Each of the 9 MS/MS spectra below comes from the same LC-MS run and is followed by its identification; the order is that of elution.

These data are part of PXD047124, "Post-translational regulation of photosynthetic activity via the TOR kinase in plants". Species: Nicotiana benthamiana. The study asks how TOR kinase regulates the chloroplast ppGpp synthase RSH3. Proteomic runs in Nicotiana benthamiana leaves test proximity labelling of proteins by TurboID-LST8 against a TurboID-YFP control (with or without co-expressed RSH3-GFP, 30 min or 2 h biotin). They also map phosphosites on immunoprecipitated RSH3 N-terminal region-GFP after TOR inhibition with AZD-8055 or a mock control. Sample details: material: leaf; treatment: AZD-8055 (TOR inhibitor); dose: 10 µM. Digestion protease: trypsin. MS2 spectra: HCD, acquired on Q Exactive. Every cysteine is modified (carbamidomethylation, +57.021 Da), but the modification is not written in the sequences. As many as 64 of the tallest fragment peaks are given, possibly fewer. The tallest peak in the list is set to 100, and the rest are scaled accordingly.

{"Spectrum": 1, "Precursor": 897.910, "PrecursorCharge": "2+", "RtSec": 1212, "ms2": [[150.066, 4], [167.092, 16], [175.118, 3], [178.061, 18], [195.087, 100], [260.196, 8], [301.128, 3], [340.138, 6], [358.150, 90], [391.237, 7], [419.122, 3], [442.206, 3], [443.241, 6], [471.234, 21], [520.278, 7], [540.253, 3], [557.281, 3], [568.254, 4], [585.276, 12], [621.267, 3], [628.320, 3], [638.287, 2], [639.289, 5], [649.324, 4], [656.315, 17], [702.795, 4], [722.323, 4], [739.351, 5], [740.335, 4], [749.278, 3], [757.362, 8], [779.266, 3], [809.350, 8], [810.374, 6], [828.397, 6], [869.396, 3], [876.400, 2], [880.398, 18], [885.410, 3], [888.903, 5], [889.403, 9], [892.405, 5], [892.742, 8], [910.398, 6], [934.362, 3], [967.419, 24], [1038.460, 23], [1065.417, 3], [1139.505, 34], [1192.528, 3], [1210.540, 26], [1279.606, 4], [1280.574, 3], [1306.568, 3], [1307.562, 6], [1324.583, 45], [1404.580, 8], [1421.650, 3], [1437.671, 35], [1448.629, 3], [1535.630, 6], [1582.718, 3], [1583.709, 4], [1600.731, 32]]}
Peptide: GHYLNATAGTCEEMIK (prob. 99%)
Monoisotopic mass: 1793.8077 Da; Explained intensity: 86%; Order taken from the database: I15-K16
Fragment matches:
a2 167.092
b2 195.087
y2 260.196
internal-HY 301.128
b3-H2O 340.138
b3 358.150
y3 391.237
internal-CEE 419.122
a4 443.241
b4 471.234
y4 520.278
a5 557.281
b5-NH3 568.254
b5 585.276
a6 628.320
b6-NH3 639.289
y5 649.324
b6 656.315
b13++ 702.795
b7-H2O 739.351
b7-NH3 740.335
b7 757.362
y6 809.350
b8 828.397
y15++ 869.396
precursor-H2O++ 888.903
precursor-NH3++ 889.403
y7 910.398
y8 967.419
y9 1038.460
y10 1139.505
y11-H2O 1192.528
y11 1210.540
y12-H2O 1306.568
y12-NH3 1307.562
y12 1324.583
b13 1404.580
y13 1437.671
b14 1535.630
y14-H2O 1582.718
y14-NH3 1583.709
y14 1600.731

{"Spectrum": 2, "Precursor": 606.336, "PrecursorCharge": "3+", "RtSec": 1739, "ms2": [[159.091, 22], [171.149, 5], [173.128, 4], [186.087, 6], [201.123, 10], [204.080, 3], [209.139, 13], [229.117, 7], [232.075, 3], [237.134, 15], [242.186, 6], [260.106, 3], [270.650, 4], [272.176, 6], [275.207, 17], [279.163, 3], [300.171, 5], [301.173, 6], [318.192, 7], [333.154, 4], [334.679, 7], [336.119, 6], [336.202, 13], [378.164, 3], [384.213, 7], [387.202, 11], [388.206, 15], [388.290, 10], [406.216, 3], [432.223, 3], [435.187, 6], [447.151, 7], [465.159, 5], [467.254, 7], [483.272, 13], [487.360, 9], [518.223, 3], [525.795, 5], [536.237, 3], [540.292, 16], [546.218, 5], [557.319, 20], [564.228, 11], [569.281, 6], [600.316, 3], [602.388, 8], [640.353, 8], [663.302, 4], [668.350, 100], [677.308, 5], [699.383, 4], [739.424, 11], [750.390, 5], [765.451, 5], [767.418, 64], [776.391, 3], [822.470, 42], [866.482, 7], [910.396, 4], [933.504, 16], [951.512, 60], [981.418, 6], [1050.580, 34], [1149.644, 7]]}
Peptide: HVVFGQVVEGYDVIKK (prob. 99%)
Monoisotopic mass: 1815.9883 Da; Explained intensity: 77%; Order taken from the database: H1-V2
Fragment matches:
internal-GQ 186.087
internal-VE-CO 201.123
a2 209.139
internal-VE 229.117
b2 237.134
internal-IK 242.186
b5++ 270.650
y2 275.207
b3-H2O 318.192
internal-FGQ 333.154
b6++ 334.679
internal-GYD 336.119
b3 336.202
internal-YDV 378.164
b7++ 384.213
y3 388.290
internal-VFGQ 432.223
internal-GYDV 435.187
internal-EGYD 465.159
y8-H2O++ 467.254
b4 483.272
y4 487.360
y9++ 525.795
b5 540.292
y5 602.388
a6 640.353
b6 668.350
a7 739.424
b7-NH3 750.390
y6 765.451
b7 767.418
y7 822.470
b8 866.482
y8-H2O 933.504
y8 951.512
y9 1050.580
y10 1149.644

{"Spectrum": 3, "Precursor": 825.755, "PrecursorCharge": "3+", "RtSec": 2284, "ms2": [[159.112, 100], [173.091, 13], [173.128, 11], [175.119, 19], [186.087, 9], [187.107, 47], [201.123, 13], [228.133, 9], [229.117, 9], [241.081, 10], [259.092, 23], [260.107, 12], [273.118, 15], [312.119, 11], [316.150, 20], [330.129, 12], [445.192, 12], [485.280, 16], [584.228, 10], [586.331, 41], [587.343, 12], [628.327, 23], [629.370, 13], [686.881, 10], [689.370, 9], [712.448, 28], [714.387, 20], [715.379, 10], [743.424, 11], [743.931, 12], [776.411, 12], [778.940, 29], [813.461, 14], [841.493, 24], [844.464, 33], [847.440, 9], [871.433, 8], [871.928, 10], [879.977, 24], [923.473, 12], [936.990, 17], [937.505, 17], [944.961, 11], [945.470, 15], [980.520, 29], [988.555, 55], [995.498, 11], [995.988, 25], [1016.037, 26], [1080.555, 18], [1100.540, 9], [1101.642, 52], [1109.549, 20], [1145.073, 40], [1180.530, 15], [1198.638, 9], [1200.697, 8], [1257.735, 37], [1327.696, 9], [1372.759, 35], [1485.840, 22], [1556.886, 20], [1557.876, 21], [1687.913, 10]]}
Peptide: SVEEASNAMALDGVIFEGGPVKVR (prob. 99%)
Monoisotopic mass: 2474.2475 Da; Explained intensity: 67%; Order taken from the database: S1-V2, G18-V23
Fragment matches:
a2 159.112
y1 175.119
internal-NA 186.087
b2 187.107
internal-VE-CO 201.123
internal-VE 229.117
internal-EE-H2O 241.081
internal-EE 259.092
internal-ASN 273.118
internal-EEA-H2O 312.119
b3 316.150
internal-EEA 330.129
b4 445.192
y12++ 629.370
y13++ 686.881
y7 712.448
y14++ 743.424
y14++ M+1 743.931
y15++ 778.940
y8 841.493
y16++ 844.464
y17++ 879.977
y18++ 936.990
y19++ 980.520
y9 988.555
y20++ 1016.037
y21++ 1080.555
y10 1101.642
y22++ 1145.073
y11 1200.697
y12 1257.735
y13 1372.759
y14 1485.840
y15 1556.886
y16 1687.913

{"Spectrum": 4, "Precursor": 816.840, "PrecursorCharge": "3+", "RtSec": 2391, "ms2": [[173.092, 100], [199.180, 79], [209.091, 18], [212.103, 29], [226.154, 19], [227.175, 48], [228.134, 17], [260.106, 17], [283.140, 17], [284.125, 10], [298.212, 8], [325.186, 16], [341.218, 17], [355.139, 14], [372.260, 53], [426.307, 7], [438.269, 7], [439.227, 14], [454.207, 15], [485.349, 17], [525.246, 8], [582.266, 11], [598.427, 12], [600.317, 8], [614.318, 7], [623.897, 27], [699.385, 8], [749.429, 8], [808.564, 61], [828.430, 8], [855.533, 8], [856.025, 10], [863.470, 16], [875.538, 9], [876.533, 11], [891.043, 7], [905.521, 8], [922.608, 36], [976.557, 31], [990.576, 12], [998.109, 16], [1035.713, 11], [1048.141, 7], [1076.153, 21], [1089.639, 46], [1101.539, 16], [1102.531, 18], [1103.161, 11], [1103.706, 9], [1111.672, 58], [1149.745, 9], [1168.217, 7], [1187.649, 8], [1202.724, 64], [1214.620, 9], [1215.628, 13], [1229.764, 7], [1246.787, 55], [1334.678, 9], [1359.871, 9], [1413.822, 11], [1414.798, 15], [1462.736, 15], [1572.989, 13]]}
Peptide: LLAGVTIAHGGVLPNINPILLPKK (prob. 99%)
Monoisotopic mass: 2447.4992 Da; Explained intensity: 64%; Order taken from the database: G4-V5, T6-I7, A8-H9, P18-I19, P22-K24
Fragment matches:
a2 199.180
internal-PN 212.103
internal-PK 226.154
b2 227.175
internal-NI 228.134
b3 298.212
internal-LPN 325.186
internal-LAGV 341.218
y3 372.260
internal-LPNI 438.269
internal-PNIN 439.227
y4 485.349
y5 598.427
y11++ 623.897
y7 808.564
b9 876.533
y17++ 891.043
y8 922.608
b11 990.576
y19++ 998.109
y21++ 1076.153
b12 1089.639
y22-NH3++ 1103.161
y22++ 1111.672
y10 1149.745
y23++ 1168.217
b13 1202.724
y11-NH3 1229.764
y11 1246.787
y12 1359.871
b15 1413.822
y15 1572.989

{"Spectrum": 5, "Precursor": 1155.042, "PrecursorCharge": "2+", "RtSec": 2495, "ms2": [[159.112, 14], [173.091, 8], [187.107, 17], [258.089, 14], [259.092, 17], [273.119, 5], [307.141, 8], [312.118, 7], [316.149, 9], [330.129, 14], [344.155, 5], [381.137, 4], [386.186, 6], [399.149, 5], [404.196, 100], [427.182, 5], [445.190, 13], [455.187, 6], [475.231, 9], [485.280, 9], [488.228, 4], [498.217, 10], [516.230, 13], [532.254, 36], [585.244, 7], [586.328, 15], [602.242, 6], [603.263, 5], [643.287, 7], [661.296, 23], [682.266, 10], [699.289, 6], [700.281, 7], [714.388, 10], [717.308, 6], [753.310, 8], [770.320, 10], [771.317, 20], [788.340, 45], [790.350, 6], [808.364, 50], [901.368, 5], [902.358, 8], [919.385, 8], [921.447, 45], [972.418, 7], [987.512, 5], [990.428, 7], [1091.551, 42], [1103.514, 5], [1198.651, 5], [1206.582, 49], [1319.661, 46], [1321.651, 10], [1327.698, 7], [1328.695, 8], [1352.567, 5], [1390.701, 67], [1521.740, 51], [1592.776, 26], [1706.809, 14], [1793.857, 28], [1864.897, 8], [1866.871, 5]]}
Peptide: SVEEASNAMALDGIIFEGAPCK (prob. 99%)
Monoisotopic mass: 2308.0715 Da; Explained intensity: 88%; Order taken from the database: S1-V2, G13-I14, C21-K22
Fragment matches:
a2 159.112
b2 187.107
internal-PC 258.089
internal-EE 259.092
internal-ASN 273.119
y2 307.141
internal-EEA-H2O 312.118
b3 316.149
internal-EEA 330.129
internal-ASNA 344.155
y3-H2O 386.186
y3 404.196
b4-H2O 427.182
b4 445.190
y4 475.231
b5-H2O 498.217
b5 516.230
y5 532.254
b6-H2O 585.244
b6 603.263
y6-H2O 643.287
y6 661.296
b7-H2O 699.289
b7-NH3 700.281
b7 717.308
b8-H2O 770.320
b8-NH3 771.317
b8 788.340
y7-H2O 790.350
y7 808.364
b9-H2O 901.368
b9-NH3 902.358
b9 919.385
y8 921.447
b10-H2O 972.418
b10 990.428
y10 1091.551
b11 1103.514
y11 1206.582
y12 1319.661
y13 1390.701
y14 1521.740
y15 1592.776
y16 1706.809
y17 1793.857
y18 1864.897

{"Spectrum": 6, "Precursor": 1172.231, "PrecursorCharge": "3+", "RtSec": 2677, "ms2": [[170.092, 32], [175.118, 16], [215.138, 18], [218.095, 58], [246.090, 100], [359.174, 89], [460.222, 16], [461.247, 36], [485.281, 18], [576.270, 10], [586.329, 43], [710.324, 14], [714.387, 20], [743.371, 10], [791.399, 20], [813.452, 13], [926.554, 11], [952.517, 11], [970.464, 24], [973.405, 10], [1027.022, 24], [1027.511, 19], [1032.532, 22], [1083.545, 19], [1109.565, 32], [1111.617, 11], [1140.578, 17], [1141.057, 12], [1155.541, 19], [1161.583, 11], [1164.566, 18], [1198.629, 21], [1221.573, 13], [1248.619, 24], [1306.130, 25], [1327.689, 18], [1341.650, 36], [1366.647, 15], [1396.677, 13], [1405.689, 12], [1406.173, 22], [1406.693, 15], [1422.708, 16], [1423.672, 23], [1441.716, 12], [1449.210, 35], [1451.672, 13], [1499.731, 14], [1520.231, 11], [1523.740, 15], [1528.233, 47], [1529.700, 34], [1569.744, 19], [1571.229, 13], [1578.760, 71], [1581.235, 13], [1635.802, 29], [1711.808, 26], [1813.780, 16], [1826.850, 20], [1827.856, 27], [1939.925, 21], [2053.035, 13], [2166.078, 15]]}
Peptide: NMITGTSQADCAVLIIDSTTGGFEAGISKDGQTR (prob. 99%)
Monoisotopic mass: 3513.6716 Da; Explained intensity: 61%; Order taken from the database: N1-M2, C11-V13, S18-T19, G21-F23, A25-I27, S28-K29, G31-T33
Fragment matches:
y1 175.118
internal-IT 215.138
a2 218.095
b2 246.090
b3 359.174
b4 460.222
y4 461.247
y5 576.270
y7 791.399
y19++ 970.464
y20++ 1027.022
y10 1032.532
y21++ 1083.545
y11 1161.583
y24++ 1248.619
y25++ 1306.130
y26++ 1341.650
y27-H2O++ 1396.677
y27++ 1405.689
y14 1422.708
y28++ 1449.210
y29++ 1499.731
y15 1523.740
y30++ 1528.233
y31-H2O++ 1569.744
y31++ 1578.760
y17 1711.808
y18 1826.850
y18 M+1 1827.856
y19 1939.925
y20 2053.035
y21 2166.078

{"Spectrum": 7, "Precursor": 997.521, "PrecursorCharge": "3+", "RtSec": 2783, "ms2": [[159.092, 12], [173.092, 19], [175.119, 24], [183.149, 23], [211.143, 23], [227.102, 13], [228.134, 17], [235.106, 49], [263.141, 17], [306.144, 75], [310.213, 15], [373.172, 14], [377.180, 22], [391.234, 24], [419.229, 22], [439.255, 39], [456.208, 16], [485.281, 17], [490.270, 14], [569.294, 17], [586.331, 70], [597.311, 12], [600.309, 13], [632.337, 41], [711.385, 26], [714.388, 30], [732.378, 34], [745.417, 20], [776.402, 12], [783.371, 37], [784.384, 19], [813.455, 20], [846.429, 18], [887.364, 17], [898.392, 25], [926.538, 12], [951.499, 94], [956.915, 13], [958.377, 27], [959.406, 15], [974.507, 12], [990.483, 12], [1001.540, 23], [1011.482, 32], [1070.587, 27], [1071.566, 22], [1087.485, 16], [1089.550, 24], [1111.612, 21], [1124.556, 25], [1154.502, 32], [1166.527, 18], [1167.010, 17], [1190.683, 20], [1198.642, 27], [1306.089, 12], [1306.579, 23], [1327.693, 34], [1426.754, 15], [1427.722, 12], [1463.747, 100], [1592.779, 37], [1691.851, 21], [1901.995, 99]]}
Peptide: YAAIAQDSGLVPIVEPEILLDGEHGIDR (prob. 99%)
Monoisotopic mass: 2989.5397 Da; Explained intensity: 54%; Order taken from the database: Y1-A2, Q6-L10, P12-I13, P16-I18, G22-E23, H24-D27
Fragment matches:
y1 175.119
internal-PI-CO 183.149
internal-PI 211.143
internal-EP 227.102
b2 235.106
b3 306.144
internal-LVP 310.213
internal-DSGL 373.172
a4 391.234
b4 419.229
internal-PIVE 439.255
b5 490.270
y5 597.311
b6-H2O 600.309
y13++ 732.378
y7 783.371
y15++ 846.429
y8 898.392
y17++ 951.499
b10 990.483
y9 1011.482
b11 1089.550
y10 1124.556
y13 1463.747
y14 1592.779
y15 1691.851
y17 1901.995

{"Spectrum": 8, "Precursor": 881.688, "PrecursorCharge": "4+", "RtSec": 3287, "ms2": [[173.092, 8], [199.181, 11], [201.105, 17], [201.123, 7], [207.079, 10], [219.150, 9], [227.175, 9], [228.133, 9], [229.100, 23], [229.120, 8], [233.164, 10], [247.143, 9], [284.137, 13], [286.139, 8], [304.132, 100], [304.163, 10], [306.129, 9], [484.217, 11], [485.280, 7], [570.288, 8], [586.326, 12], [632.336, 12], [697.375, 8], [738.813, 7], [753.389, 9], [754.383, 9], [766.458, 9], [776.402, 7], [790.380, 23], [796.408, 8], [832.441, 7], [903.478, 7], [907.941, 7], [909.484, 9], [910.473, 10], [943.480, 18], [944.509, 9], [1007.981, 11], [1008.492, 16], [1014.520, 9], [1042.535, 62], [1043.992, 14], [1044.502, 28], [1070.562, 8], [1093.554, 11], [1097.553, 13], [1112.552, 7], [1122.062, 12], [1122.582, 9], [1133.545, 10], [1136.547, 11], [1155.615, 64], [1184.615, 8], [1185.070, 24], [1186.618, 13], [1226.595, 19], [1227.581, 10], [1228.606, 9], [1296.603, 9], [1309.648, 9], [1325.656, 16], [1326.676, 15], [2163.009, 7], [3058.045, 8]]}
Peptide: VFGIRNPEEIPWAEAGADFVVESTGVFTDKDK (prob. 90%)
Monoisotopic mass: 3522.7307 Da; Explained intensity: 37%; Order taken from the database: V1-F2, I4-E9, W12-A13, G16-V20, S23-T24, G25-V26, F27-K32
Fragment matches:
a2 219.150
b2 247.143
b3 304.163
internal-PWAE 484.217
y6 753.389
y22+++ 790.380
y17++ 907.941
y8 909.484
b17-H2O++ 910.473
y18++ 943.480
y19++ 1007.981
b9 1042.535
y10 1097.553
y21++ 1136.547
b10 1155.615
y22++ 1185.070
y11 1226.595
y12 1325.656

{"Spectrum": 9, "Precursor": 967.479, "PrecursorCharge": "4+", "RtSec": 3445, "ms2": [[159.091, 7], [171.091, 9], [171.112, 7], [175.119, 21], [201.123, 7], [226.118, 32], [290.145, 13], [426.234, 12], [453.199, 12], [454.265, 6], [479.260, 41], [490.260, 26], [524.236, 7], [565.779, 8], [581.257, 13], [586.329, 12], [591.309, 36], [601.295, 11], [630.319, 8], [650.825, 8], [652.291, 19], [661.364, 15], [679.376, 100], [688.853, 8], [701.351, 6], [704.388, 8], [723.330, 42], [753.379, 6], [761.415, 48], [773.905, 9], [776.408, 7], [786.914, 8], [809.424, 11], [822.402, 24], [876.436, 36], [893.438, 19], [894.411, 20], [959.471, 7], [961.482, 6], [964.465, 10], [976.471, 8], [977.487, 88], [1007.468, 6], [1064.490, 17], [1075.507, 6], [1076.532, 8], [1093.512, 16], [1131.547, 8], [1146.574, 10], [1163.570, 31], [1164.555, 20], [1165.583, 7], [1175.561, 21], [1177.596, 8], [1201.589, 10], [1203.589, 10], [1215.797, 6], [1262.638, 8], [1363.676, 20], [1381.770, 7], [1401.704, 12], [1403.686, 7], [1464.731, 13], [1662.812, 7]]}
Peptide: VTPQPGVPPEEAGAAVAAESSTGIWTTVWTDGLTSLDR (prob. 90%)
Monoisotopic mass: 3865.9010 Da; Explained intensity: 61%; Order taken from the database: V1-T2, P3-Q4, P5-V7, P8-A15, V16-S21, T22-W25, S35-L36
Fragment matches:
immonium W 159.091
internal-AV 171.112
y1 175.119
b2 201.123
internal-PQ 226.118
y2 290.145
b4 426.234
internal-PPEE 453.199
internal-PQPGV 479.260
y4 490.260
internal-PPEEA 524.236
internal-PPEEAG 581.257
y5 591.309
b7-H2O 661.364
b7 679.376
y6 704.388
y7 761.415
y8 876.436
y9-H2O 959.471
y17++ 961.482
y9 977.487
y10 1163.570
y22-NH3++ 1175.561
y11 1262.638
y12 1363.676
b15 1401.704
y13 1464.731